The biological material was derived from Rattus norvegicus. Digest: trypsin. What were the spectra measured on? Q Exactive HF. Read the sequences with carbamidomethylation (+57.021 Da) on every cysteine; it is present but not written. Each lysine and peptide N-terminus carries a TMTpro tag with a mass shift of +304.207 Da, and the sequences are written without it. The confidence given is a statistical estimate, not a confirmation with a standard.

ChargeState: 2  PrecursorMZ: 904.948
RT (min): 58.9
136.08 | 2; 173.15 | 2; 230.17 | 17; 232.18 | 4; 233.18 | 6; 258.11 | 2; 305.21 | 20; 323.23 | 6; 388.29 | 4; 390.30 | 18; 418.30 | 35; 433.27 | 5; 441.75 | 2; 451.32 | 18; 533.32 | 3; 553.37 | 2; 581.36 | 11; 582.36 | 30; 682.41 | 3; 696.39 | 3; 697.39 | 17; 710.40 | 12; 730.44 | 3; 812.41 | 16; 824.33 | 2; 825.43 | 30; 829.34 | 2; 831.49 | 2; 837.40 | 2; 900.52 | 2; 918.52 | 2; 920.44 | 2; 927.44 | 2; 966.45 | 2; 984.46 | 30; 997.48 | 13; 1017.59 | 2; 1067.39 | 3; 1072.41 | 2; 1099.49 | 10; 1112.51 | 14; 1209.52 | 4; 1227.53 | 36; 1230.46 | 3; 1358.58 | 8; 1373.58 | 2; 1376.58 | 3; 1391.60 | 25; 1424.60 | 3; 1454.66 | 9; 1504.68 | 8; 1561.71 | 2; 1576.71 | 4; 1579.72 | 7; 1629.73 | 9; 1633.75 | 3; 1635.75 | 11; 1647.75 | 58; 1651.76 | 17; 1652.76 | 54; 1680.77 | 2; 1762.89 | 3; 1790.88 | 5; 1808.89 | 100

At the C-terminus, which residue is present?
Residue: lysine (K).

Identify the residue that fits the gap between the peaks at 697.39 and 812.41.
Difference 115.02, in line with aspartate (D) (residue mass 115.03).

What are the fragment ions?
{"1808.89": "p", "1227.53": "b(8)", "418.30": "b(1)", "825.43": "b(4)", "582.36": "y(2)", "984.46": "y(6)", "1391.60": "y(9)", "305.21": "tag ion", "390.30": "a(1)", "451.32": "y(1)", "697.39": "y(3)", "812.41": "y(4)", "1112.51": "b(7)", "997.48": "b(6)", "710.40": "b(3)", "581.36": "b(2)", "1099.49": "y(7)", "1358.58": "b(9)", "1209.52": "b(8)-18", "682.41": "a(3)", "927.44": "y(5)", "1373.58": "y(9)-18", "136.08": "immonium Y", "966.45": "y(6)-18", "553.37": "a(2)"}

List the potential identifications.
IYEDGDDDMK
Match probability: 0.99

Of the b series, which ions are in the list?
b1, b2, b3, b4, b6, b7, b8 and b9.